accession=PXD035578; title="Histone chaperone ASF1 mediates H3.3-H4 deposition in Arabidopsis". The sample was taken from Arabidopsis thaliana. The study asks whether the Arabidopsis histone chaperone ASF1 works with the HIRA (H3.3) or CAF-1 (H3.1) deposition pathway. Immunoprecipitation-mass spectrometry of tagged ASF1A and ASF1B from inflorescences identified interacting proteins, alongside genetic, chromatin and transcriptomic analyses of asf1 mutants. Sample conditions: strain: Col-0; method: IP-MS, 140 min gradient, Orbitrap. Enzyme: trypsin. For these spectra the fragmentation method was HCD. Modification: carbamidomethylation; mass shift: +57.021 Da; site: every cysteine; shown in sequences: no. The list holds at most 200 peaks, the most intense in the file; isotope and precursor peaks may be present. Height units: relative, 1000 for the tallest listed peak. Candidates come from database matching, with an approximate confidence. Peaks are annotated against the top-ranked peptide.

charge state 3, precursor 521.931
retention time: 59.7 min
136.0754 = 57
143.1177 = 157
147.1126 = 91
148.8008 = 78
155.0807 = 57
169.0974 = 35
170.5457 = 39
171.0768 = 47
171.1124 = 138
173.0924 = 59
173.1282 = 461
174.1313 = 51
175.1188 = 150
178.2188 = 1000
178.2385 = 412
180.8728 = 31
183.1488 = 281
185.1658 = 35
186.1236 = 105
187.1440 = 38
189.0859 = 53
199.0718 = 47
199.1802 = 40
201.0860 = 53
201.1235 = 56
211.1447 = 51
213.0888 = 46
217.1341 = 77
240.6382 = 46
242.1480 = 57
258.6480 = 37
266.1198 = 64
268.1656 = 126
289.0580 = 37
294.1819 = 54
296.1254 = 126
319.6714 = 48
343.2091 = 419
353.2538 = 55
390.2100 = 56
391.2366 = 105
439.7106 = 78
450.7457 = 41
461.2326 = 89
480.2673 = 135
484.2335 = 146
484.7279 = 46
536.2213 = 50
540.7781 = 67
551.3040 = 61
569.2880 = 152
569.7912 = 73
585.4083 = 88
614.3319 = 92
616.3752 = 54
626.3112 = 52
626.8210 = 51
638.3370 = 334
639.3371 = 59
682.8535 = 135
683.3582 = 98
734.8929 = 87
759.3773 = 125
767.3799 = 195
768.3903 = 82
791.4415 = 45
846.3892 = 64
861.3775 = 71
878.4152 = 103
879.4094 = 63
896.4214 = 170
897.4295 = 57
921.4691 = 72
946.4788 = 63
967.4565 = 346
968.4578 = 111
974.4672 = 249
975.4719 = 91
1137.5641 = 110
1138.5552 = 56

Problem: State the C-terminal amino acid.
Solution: Residue: arginine (R).

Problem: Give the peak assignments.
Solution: 175.1188 (y1); 343.2091 (y3); 480.2673 (y4); 240.6382 (y4^2+); 551.3040 (y5); 638.3370 (y6); 319.6714 (y6^2+); 767.3799 (y7); 896.4214 (y8); 967.4565 (y9); 540.7781 (y10^2+); 1137.5641 (y11); 569.2880 (y11^2+); 878.4152 (y8-H2O); 439.7106 (y8-H2O^2+); 199.0718 (b2-H2O); 296.1254 (b3-H2O); 189.0859 (a2); 242.1480 (internal-GLA); 268.1656 (internal-PLG); 569.7912 (y11^2+ 13C); 639.3371 (y6 13C); 768.3903 (y7 13C); 897.4295 (y8 13C); 968.4578 (y9 13C)

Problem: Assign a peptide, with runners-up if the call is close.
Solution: ESPLGLAT(fo)ESAHPAR, probability 90%

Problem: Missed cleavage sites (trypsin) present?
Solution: It has none.

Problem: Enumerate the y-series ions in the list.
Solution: y1, y3, y4, y5, y6, y7, y8, y9, y10 and y11.

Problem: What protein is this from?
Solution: H/ACA ribonucleoprotein complex subunit 3-like protein (At2g20490, Q93XX8), residues 20 to 34 (not unique: other genes encoding it, 2).